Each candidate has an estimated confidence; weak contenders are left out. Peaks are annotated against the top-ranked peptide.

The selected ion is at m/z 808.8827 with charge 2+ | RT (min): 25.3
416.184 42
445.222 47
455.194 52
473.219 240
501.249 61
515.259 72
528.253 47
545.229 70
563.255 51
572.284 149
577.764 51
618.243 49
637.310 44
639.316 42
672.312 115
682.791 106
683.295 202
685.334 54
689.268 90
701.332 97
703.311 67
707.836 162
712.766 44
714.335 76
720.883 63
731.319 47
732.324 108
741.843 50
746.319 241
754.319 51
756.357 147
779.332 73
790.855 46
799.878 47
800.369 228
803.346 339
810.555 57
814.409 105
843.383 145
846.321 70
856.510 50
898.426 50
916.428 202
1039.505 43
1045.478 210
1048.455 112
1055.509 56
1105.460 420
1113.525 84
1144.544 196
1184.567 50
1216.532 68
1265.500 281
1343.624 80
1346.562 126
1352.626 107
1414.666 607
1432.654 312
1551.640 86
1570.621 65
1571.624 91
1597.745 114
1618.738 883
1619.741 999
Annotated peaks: b13 = 1414.666, y8 = 803.346, y7 = 746.319, b4 = 473.219, p-NH3 2+ = 800.369, y10 = 1045.478, y9 = 916.428, y11 = 1144.544, b13 2+ = 707.836, b5 = 572.284, b14 2+ = 756.357, b12 2+ = 672.312, b7 = 814.409, b6 = 701.332, b12 = 1343.624, y13-NH3 2+ = 685.334, y9-H2O = 898.426, y6 = 618.243, p-H2O 2+ = 799.878, y12 2+ = 637.310
Proposed sequence: TELEVELGKDNDAPS (very strong)
Formula: C67H109N17O29
Mass error: -4.2 ppm
Explained intensity: 37%
Bonds covered: 10 of 14
Protein: ferroxidase (PDIGIT_LOCUS1225, A0A9W4U349)
Protein's organism: Periconia digitata
Order not fixed by the main ion series: T1-L3, D10-D12

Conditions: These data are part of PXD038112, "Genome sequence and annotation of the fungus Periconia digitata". In terms of species, the sample is from Periconia digitata. Conditions of this sample: strain: Y3 (CNCM I-4278); material: mycelium. The digestion used trypsin. These spectra were measured on timsTOF Pro.